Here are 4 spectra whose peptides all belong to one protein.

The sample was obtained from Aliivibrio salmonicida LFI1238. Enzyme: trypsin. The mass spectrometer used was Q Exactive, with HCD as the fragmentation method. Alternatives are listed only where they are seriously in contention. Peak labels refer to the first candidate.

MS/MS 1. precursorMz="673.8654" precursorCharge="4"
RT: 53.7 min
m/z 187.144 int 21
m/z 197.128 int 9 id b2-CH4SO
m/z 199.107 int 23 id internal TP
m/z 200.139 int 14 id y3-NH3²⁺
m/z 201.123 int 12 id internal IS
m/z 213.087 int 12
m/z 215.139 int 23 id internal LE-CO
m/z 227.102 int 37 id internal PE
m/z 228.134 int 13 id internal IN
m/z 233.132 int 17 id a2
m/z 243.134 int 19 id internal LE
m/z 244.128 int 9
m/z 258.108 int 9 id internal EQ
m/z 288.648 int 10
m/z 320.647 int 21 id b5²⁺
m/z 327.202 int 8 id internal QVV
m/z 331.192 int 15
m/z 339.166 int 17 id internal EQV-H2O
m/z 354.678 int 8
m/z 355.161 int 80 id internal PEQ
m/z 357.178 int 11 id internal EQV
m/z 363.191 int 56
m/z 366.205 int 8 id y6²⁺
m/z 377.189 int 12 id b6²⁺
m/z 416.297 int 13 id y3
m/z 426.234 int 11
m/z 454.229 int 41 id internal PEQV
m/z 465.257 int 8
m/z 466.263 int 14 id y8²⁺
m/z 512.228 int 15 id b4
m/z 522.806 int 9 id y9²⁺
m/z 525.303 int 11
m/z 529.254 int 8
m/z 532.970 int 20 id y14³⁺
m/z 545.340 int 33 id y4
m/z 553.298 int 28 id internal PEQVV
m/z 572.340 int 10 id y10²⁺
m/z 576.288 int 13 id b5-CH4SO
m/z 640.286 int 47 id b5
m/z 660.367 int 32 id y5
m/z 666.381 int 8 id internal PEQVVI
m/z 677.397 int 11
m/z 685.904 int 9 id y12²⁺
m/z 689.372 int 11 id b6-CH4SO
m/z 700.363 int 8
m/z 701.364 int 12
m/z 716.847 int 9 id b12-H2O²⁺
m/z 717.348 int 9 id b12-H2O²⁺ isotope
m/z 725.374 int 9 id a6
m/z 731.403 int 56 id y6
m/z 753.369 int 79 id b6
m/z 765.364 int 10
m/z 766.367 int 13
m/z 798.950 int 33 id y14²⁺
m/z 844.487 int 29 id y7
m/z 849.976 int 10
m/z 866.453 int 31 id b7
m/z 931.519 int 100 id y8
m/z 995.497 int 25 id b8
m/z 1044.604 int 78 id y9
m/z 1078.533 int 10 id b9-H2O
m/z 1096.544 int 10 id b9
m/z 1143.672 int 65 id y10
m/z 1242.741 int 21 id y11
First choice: M[+15.9949]INHQILETPEQVVISLADELKR
Reliability: confident, 99%

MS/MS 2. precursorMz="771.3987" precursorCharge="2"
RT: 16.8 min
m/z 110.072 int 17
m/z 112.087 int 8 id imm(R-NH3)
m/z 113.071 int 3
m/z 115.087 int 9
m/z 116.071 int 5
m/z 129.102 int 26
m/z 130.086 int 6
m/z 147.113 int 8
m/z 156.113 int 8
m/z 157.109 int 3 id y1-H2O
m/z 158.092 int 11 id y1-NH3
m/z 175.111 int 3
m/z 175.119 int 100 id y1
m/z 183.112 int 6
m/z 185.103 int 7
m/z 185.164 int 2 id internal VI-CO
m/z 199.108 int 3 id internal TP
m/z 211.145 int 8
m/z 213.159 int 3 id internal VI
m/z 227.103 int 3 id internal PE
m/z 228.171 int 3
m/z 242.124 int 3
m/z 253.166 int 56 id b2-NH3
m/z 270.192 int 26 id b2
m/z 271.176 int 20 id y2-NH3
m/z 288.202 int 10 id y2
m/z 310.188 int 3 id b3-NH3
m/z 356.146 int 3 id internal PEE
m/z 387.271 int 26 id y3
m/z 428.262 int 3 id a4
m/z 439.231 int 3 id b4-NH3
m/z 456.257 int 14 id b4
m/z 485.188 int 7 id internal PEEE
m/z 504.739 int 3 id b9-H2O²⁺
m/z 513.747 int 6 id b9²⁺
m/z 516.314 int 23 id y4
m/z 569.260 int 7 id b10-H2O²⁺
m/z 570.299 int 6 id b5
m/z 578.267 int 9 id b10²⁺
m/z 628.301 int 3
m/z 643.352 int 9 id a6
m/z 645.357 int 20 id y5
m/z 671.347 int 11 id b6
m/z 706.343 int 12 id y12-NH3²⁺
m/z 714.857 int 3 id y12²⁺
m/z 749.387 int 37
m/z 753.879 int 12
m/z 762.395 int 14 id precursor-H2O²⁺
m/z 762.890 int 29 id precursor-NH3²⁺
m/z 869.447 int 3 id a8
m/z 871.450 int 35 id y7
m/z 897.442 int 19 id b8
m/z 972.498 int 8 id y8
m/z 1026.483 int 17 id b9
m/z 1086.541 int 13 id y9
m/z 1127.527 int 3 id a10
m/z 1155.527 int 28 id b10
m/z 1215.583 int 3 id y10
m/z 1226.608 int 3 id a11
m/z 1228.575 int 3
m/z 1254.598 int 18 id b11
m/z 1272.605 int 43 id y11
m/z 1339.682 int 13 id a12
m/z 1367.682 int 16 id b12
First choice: IRGENTPEEEVIR
Reliability: confident, 99%

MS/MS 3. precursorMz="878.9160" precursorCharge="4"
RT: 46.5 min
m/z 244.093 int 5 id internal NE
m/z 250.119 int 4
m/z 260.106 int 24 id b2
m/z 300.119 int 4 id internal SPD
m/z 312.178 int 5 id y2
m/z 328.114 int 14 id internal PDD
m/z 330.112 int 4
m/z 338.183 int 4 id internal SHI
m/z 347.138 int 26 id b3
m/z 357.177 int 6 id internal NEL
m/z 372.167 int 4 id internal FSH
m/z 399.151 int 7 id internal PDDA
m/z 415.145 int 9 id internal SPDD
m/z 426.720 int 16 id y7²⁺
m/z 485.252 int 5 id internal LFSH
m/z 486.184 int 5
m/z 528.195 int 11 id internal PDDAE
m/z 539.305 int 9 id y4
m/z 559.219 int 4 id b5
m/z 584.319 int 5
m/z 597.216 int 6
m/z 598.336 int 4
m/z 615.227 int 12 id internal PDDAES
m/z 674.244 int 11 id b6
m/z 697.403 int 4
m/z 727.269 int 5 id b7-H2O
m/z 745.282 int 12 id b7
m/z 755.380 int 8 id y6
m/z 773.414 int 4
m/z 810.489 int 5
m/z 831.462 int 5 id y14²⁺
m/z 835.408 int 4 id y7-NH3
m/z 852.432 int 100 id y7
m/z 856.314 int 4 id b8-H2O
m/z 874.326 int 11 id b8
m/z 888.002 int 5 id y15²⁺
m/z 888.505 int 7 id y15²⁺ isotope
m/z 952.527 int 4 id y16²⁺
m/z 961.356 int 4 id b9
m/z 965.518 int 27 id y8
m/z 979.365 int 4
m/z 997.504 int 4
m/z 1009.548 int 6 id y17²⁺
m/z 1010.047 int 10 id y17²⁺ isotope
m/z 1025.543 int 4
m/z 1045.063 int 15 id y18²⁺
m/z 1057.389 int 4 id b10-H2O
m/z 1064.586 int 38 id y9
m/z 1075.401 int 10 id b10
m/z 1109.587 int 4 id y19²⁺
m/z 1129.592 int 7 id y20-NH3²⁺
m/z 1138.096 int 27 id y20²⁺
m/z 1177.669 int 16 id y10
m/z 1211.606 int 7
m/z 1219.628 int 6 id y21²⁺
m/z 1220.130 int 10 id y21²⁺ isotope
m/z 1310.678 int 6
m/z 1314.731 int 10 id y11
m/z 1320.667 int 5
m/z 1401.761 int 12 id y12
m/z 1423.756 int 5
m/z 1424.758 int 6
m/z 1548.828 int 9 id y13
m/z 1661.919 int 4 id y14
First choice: C[+57.0215]VSPDDAESNYGEANELLFSHIVIPSENIHR
Reliability: confident, 99%

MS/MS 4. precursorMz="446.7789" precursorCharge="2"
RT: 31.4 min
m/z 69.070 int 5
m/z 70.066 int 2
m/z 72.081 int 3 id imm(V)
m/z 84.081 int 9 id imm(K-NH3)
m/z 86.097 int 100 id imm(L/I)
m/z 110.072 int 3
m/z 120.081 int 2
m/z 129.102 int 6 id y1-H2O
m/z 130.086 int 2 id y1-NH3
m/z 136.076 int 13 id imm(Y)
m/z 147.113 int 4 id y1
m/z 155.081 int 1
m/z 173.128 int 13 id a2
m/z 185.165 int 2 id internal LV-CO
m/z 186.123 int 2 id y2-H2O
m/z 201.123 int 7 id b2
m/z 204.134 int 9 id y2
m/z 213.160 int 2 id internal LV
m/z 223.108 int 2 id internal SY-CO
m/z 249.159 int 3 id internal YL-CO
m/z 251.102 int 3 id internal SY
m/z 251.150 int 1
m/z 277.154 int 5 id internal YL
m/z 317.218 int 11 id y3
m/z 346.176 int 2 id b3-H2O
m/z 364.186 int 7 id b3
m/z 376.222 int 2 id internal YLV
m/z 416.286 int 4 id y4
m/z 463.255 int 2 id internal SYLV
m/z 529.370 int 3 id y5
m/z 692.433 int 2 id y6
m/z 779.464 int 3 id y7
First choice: ISYLVLGK
Reliability: confident, 99%

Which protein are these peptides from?
6-phosphogluconolactonase (pgl, B6ERV6).

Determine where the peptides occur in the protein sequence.
MINHQILETPEQVVISLADELKR (1-23), CVSPDDAESNYGEANELLFSHIVIPSENIHR (71-101), IRGENTPEEEVIR (102-114), ISYLVLGK (187-194).

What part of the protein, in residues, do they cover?
A total of 75 of 240 residues (31%).